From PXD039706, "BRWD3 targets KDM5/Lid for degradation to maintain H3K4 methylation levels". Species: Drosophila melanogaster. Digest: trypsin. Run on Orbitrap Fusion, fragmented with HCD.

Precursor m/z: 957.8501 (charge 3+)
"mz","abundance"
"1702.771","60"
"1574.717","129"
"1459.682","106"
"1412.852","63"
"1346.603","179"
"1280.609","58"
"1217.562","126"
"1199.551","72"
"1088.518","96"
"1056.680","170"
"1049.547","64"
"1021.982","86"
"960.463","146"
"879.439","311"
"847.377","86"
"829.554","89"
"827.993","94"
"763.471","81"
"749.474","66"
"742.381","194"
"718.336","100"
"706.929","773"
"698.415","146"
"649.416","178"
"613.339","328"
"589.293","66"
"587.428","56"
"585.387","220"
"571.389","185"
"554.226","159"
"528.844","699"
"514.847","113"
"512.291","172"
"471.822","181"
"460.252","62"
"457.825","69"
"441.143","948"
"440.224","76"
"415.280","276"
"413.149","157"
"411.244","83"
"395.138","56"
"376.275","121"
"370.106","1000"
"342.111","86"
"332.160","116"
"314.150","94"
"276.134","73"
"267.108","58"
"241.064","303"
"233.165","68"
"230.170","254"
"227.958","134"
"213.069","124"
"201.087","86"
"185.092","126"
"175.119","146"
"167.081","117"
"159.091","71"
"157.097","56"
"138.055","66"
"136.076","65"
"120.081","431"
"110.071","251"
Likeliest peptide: (+229.16)-K(+229.16)LELNIQDLEEQLEEEE(+14.02)AAR [80%]
Observed mass: 2870.528 Da
Annotated peaks: {"706.929": "b8++", "528.844": "b5++", "415.280": "b3++", "230.170": "tag ion", "585.387": "b6++", "471.822": "b4++", "1346.603": "y11+", "649.416": "b7++", "1056.680": "b5+", "698.415": "b8-NH3++", "175.119": "y1+", "960.463": "y8+", "1574.717": "y13+", "1217.562": "y10+", "1459.682": "y12+", "718.336": "y6+", "1088.518": "y9+", "827.993": "b10++", "829.554": "b3+", "847.377": "y7+", "763.471": "b9++", "1199.551": "y10-H2O+", "589.293": "y5+", "1412.852": "b8+", "460.252": "y4+", "1702.771": "y14+", "587.428": "b1+"}